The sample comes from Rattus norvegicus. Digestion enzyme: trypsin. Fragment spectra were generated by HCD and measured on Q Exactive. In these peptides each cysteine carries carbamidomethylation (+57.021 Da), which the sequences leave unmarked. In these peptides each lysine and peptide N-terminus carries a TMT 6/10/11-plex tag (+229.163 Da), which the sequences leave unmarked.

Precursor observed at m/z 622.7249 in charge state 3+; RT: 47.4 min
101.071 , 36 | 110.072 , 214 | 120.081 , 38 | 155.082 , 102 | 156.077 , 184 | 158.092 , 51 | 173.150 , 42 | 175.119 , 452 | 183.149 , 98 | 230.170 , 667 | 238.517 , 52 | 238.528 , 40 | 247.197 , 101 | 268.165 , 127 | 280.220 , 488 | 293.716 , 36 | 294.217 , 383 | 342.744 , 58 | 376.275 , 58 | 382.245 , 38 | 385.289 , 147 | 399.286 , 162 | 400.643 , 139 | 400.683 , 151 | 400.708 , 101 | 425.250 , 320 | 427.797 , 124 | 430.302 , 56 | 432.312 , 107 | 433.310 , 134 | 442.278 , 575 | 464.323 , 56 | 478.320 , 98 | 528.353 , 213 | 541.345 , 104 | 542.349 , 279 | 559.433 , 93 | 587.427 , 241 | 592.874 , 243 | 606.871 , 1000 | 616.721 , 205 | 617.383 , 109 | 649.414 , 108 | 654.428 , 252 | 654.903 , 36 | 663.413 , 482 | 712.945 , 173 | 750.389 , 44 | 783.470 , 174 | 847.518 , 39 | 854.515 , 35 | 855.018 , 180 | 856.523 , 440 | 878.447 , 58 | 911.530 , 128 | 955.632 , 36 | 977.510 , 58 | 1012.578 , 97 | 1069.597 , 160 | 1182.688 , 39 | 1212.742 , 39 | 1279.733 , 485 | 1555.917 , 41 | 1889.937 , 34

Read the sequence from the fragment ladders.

The precursor has m/z 622.7249 and charge 3+, which gives a neutral mass of 1865.153 Da.

y series, reading in from the C-terminus, initial value water plus a proton (19.018):
y1 175.119: +156.101 = R
y 442.278: +267.159 = residues left unassigned
y 541.345: +99.067 = V
y 654.428: +113.083 = L/I
y 783.470: +129.042 = E
y 911.530: +128.060 = Q
y 1012.578: +101.048 = T
y 1069.597: +57.019 = G
y 1182.688: +113.091 = L/I
y 1279.733: +97.045 = P
What remains between the final y ion and the whole peptide (MH+)? 586.43 = K(+229.16) with the terminal +229.16

b ions: N-terminus first, starting mass one proton (1.007):
b1 587.427: +586.420 = K(+229.16) with the terminal +229.16
b 955.632: +368.205 = residues left unassigned
b 1212.742: +257.110 = perhaps A + W, or E + Q (order unknown)

From these steps alone: KPLGTQELV[267.159]R. Each L may be isoleucine.

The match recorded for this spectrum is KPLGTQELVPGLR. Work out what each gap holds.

PGL accounts for the 267.159 gap (calc. 267.158).
The whole peptide comes to 1865.150 Da, against 1865.153 measured.

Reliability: 99%
Fragment assignments: 606.871: b7++; 230.170: cleaved tag; 442.278: y4; 1279.733: y12; 663.413: b8++; 175.119: y1; 294.217: b1++; 425.250: y4-NH3; 542.349: b6++; 654.428: y6; 587.427: b1; 616.721: prec-H2O+++; 783.470: y7; 712.945: b9++; 399.286: b3++; 1069.597: y10; 911.530: y8; 268.165: internal PLG; 427.797: b4++; 541.345: y5; 155.082: internal PG; 478.320: b5++; 1012.578: y9; 559.433: a1; 342.744: b2++; 158.092: y1-NH3; 1212.742: b7; 1182.688: y11; 654.903: b8-NH3++; 101.071: immonium Q; 955.632: b5